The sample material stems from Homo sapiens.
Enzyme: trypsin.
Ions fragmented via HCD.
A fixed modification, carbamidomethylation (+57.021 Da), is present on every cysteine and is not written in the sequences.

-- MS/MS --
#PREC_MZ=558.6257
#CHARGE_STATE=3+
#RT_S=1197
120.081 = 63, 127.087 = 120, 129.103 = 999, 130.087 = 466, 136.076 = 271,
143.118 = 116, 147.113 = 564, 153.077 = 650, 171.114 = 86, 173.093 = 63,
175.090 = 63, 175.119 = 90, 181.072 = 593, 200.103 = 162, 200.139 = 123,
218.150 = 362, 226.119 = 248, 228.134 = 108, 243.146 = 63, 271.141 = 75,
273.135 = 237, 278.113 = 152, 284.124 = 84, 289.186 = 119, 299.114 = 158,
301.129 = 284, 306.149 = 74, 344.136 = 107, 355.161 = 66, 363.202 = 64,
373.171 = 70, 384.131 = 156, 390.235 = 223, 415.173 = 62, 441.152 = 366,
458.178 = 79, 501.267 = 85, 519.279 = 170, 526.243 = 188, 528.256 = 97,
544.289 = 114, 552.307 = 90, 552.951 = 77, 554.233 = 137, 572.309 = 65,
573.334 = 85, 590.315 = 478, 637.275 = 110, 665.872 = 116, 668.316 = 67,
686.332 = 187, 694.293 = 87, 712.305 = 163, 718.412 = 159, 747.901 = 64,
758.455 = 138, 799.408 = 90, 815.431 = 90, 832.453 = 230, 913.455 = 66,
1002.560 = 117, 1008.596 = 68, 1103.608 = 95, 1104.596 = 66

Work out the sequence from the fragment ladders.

Given a precursor m/z of 558.6257 and a charge of 3+, the neutral mass equals 1672.855 Da.

y ions in order from the C-terminus, measured from water plus a proton (19.018):
y1 147.113: +128.095 = K
y2 218.150: +71.037 = A
y3 289.186: +71.036 = A
y4 390.235: +101.049 = T
y5 519.279: +129.044 = E
y6 590.315: +71.036 = A
y7 718.412: +128.097 = K
y8 832.453: +114.041 = N
y10 1002.560: +170.107 = possibly A + V, or G + L/I
y11 1103.608: +101.048 = T
Intact peptide (MH+) less the final y ion: 570.25 = residues left unassigned

The b ladder begins at 1.007 (a proton) and is read from the N-terminus:
b1 181.072: +180.065 = H with the terminal +43.01
b2 344.136: +163.064 = Y
b(n) 458.178: +114.042 = perhaps N, or G + G

Given the precursor mass, the b ion at 458.178 and the y ion at 1103.608 break bonds that are 113.08 apart: L/I

Result: [+43.0058]-HY[gap 114.042]LT[gap 170.107]NKAETAAK, incomplete where a mass is shown. L = Leu or Ile.

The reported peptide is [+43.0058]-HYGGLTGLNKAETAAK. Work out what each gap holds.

114.042 Da is GG, whose residues add up to 114.043.
170.107 Da is GL, whose residues add up to 170.106.
Whole peptide: calculated 1672.853 Da, measured 1672.855.

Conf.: secure
Peak annotations: 129.10: y1-H2O+, 130.09: y1-NH3+, 136.08: immonium Y, 143.12: internal GL-CO, 147.11: y1+, 153.08: a1+, 171.11: internal GL, 173.09: internal TA, 181.07: b1+, 200.14: y2-H2O+, 218.15: y2+, 228.13: internal LN, 243.15: internal NK, 278.11: internal YGG, 289.19: y3+, 344.14: b2+, 373.17: internal AETA, 390.24: y4+, 458.18: b4+, 501.27: y5-H2O+, 519.28: y5+, 552.31: y11++, 552.95: precursor-NH3+++, 572.31: y6-H2O+, 590.32: y6+, 665.87: y14++, 718.41: y7+, 815.43: y8-NH3+, 832.45: y8+, 1002.56: y10+, 1103.61: y11+